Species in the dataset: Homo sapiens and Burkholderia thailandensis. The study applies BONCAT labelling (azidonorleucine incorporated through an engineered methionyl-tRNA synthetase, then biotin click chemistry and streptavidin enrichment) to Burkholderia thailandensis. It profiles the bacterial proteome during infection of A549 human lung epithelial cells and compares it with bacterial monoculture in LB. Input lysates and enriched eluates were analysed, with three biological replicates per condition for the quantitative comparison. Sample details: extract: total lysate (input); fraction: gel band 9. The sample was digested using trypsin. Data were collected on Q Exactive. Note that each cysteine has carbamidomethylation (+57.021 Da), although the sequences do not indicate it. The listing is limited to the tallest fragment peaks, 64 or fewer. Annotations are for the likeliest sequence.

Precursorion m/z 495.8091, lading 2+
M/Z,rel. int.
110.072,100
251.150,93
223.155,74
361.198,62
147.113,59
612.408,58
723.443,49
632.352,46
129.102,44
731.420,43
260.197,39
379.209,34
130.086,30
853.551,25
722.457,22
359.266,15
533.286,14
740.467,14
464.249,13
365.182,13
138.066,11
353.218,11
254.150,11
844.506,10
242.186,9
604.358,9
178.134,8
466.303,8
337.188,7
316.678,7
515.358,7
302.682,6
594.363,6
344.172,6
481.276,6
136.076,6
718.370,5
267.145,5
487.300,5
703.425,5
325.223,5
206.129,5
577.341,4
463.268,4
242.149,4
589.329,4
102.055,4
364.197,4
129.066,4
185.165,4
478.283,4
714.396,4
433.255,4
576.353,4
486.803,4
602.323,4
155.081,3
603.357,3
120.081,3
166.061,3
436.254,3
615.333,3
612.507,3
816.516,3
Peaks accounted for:
ion	m/z
y1 +K	147.11
y2 +L	260.20
y3 +V	359.27
y5 +GV	515.36
y6 +P	612.41
y7 +Q	740.47
y8 +L	853.55
b2 +HL	251.15
b3 +Q	379.21
b5 +PG	533.29
b5 2+	267.15
b6 +V	632.35
b6 2+	316.68
b7 +V	731.42
b8 +L	844.51
y1-H2O	129.10
y1-NH3	130.09
y2-H2O	242.19
y7-NH3	723.44
b3-H2O	361.20
b7-NH3	714.40
a2	223.16
a6	604.36
a7	703.43
precursor-H2O 2+	486.80
precursor-NH3 2+	487.30
internal-PG	155.08
internal-LQ	242.15
internal-PGV	254.15
internal-PGVV	353.22
internal-PGVVL	466.30
H immonium	110.07
Peptide: HLQPGVVLK (confidence 99%)
Molecular formula: C46H79N13O11; Error: +1.5 ppm; Explained intensity: 83%; Bonds covered: 8 of 8; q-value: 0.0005; Source protein: FecR family protein (C7S16_0332, A0AAW9CVM4); Residues: 78-86; Taxon: Burkholderia thailandensis